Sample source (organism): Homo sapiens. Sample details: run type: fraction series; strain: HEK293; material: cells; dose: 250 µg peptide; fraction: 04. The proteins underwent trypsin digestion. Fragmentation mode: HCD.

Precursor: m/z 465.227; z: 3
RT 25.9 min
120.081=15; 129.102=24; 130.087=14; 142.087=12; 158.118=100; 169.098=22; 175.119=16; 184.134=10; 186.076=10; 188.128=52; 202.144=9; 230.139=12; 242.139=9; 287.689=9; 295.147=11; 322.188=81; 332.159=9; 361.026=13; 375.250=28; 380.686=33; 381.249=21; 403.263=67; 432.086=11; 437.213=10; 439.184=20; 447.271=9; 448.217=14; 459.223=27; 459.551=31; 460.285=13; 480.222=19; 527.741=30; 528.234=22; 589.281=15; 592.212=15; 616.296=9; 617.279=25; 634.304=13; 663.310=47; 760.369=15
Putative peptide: QPDRHPPEDFR
Conf.: 0.99
Mods: none; Formula: C60H88N20O19; Monoisotopic mass: 1392.6535 Da; Intensity explained: 46%; Backbone bonds with an ion: 5 of 10; Source protein: RNA-binding protein 12B (RBM12B, Q8IXT5); Species: Homo sapiens; Residues whose order the peaks leave open: Q1-H5, P7-E8
Peak labels:
120.081,imm F
175.119,y1
322.188,y2
332.159,y5(2+)
380.686,y6(2+)
437.213,y3
439.184,int PPED
459.223,p-18(3+)
459.551,p-17(3+)
480.222,b4-17
527.741,b9-18(2+)
528.234,b9-17(2+)
616.296,b5-18
617.279,b5-17
634.304,b5
663.310,y5
760.369,y6